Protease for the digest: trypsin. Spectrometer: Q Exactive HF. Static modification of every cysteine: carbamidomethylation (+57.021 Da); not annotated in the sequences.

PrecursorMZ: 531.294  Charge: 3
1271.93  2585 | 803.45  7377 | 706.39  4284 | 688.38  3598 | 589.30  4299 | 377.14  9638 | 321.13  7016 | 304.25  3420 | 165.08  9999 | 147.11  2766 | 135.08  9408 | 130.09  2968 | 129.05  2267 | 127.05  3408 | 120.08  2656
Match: DGRFIVTPPLFAMK
Chance of being right: 0.90
Mods: none
Formula: C75H118N18O18S
Matched intensity: 37%
Annotated peaks:
mz,ion
147.11,y1
706.39,y6
803.45,y7
589.30,b5
688.38,b6
130.09,y1-NH3
120.08,imm F